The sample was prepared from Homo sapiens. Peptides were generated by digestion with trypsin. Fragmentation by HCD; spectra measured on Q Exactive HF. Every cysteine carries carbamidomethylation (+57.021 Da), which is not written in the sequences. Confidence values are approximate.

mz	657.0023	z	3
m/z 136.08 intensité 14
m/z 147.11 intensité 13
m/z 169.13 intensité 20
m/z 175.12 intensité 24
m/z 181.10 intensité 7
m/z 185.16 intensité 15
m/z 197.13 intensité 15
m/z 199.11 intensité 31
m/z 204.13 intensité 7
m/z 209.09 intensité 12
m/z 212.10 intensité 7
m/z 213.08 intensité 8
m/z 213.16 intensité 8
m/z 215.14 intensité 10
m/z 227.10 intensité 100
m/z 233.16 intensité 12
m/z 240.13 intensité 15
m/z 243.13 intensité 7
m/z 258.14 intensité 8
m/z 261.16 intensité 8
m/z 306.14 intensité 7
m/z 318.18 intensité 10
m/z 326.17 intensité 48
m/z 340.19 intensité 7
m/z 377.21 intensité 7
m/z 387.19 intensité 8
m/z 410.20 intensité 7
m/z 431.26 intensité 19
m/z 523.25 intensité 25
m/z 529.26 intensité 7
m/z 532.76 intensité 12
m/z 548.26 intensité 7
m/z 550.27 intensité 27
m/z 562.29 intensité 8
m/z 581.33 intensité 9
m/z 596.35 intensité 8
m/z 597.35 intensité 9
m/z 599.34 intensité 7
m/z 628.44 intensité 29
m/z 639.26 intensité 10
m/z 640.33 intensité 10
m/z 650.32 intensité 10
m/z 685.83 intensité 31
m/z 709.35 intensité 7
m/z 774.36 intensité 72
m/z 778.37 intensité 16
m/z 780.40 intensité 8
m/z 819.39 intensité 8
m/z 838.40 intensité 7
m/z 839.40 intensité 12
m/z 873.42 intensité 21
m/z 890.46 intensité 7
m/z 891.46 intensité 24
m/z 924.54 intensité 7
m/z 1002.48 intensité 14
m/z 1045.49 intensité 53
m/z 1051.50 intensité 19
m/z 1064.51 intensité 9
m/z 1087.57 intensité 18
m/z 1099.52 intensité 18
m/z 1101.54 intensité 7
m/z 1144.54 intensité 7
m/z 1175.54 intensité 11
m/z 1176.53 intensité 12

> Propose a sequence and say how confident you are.
1. EKELVPEVPEEQGSKDR	secure, 99%

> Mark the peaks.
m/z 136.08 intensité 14 ?
m/z 147.11 intensité 13 ?
m/z 169.13 intensité 20 ?
m/z 175.12 intensité 24 y1
m/z 181.10 intensité 7 ?
m/z 185.16 intensité 15 ?
m/z 197.13 intensité 15 ?
m/z 199.11 intensité 31 ?
m/z 204.13 intensité 7 ?
m/z 209.09 intensité 12 ?
m/z 212.10 intensité 7 ?
m/z 213.08 intensité 8 ?
m/z 213.16 intensité 8 ?
m/z 215.14 intensité 10 ?
m/z 227.10 intensité 100 ?
m/z 233.16 intensité 12 ?
m/z 240.13 intensité 15 b2-H2O
m/z 243.13 intensité 7 ?
m/z 258.14 intensité 8 b2
m/z 261.16 intensité 8 ?
m/z 306.14 intensité 7 ?
m/z 318.18 intensité 10 ?
m/z 326.17 intensité 48 int VPE
m/z 340.19 intensité 7 b6-NH3²⁺
m/z 377.21 intensité 7 ?
m/z 387.19 intensité 8 b3
m/z 410.20 intensité 7 y7²⁺
m/z 431.26 intensité 19 ?
m/z 523.25 intensité 25 y9²⁺
m/z 529.26 intensité 7 ?
m/z 532.76 intensité 12 ?
m/z 548.26 intensité 7 ?
m/z 550.27 intensité 27 ?
m/z 562.29 intensité 8 y5
m/z 581.33 intensité 9 b5-H2O
m/z 596.35 intensité 8 ?
m/z 597.35 intensité 9 ?
m/z 599.34 intensité 7 b5
m/z 628.44 intensité 29 ?
m/z 639.26 intensité 10 ?
m/z 640.33 intensité 10 b11²⁺
m/z 650.32 intensité 10 ?
m/z 685.83 intensité 31 y12²⁺
m/z 709.35 intensité 7 ?
m/z 774.36 intensité 72 ?
m/z 778.37 intensité 16 ?
m/z 780.40 intensité 8 ?
m/z 819.39 intensité 8 y7
m/z 838.40 intensité 7 ?
m/z 839.40 intensité 12 ?
m/z 873.42 intensité 21 ?
m/z 890.46 intensité 7 ?
m/z 891.46 intensité 24 ?
m/z 924.54 intensité 7 ?
m/z 1002.48 intensité 14 ?
m/z 1045.49 intensité 53 y9
m/z 1051.50 intensité 19 ?
m/z 1064.51 intensité 9 ?
m/z 1087.57 intensité 18 ?
m/z 1099.52 intensité 18 ?
m/z 1101.54 intensité 7 ?
m/z 1144.54 intensité 7 y10
m/z 1175.54 intensité 11 ?
m/z 1176.53 intensité 12 ?

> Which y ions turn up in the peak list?
y1, y5, y7, y9, y10 and y12.

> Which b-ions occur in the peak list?
b2, b3, b5 and b11.